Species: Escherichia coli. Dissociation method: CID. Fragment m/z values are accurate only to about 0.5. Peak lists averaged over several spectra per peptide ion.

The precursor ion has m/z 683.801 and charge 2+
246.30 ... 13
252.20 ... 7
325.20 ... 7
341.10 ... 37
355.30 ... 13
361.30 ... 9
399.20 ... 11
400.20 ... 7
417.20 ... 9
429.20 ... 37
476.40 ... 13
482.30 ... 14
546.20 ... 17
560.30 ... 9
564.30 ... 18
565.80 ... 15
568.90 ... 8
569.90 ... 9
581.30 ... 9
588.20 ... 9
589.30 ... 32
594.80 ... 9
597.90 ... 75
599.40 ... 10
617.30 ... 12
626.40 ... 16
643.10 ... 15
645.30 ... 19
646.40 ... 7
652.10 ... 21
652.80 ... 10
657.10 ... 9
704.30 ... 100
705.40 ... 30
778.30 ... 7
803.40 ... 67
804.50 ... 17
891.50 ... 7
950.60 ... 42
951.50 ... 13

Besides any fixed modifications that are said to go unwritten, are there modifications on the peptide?
Yes, this peptide has oxidation on M4.

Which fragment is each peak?
246.30,y2+ +AR
361.30,y3+ +D
476.40,y4+ +D
589.30,y5+ +L
704.30,y6+ +D
803.40,y7+ +V
950.60,y8+ +F
597.90,y10++ +PM(+15.99)
626.40,y11++ +G
417.20,b4+
564.30,b5+ +F
778.30,b7+ +VD
891.50,b8+ +L
252.20,b3-H2O+
399.20,b4-H2O+
546.20,b5-H2O+
645.30,b6-H2O+
646.40,b6-H2O+ 13C
705.40,y6+ 13C
804.50,y7+ 13C
951.50,y8+ 13C

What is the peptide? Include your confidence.
DGPM(+15.99)FVDLDDAR
ID confidence: very high
Other contenders: none

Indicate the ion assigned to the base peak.
Identity of m/z 704.30: y6+ - the last 6 residues (DLDDAR), charge 1+.

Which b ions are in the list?
b4, b5, b7 and b8.

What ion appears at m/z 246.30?
m/z 246.30 is due to y2+, that is, the last 2 residues (AR), charge 1+.